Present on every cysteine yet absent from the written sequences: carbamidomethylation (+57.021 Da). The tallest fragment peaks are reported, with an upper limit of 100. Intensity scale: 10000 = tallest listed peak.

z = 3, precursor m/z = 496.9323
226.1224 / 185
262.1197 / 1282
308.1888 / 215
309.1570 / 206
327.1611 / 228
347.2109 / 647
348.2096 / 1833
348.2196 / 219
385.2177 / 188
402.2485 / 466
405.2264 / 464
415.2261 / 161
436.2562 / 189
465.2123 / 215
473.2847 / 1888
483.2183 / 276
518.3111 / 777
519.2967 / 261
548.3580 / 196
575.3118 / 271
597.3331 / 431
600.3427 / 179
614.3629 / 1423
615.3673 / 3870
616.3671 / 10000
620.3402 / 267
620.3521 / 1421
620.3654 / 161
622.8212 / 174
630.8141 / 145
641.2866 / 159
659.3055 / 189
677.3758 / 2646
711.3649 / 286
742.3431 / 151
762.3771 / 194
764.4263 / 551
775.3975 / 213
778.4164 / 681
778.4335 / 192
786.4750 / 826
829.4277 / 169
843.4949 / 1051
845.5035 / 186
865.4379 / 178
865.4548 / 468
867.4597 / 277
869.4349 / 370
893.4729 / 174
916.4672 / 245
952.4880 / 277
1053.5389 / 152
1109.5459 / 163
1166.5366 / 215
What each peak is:
402.2485 → y3
473.2847 → y4
620.3521 → y5
677.3758 → y6
778.4164 → y7
865.4548 → y8
952.4880 → y9
1053.5389 → y10
436.2562 → b4
711.3649 → b7
869.4349 → b9
385.2177 → y3-NH3
630.8141 → y12-H2O^2
519.2967 → b5-H2O
Best hit: PIPQTSSTGFANLR - almost certain, 99%
Modifications: none | Explained intensity: 25% | Bond coverage: 8 of 13 | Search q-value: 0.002 | From protein: Tail fiber protein (A0A6M4B7C7) | Residues: 42-55 | Peptide ends: one end was not made by the enzyme

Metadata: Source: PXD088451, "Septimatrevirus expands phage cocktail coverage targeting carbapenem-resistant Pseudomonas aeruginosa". The proteins were cleaved with trypsin. Source instrument: timsTOF HT.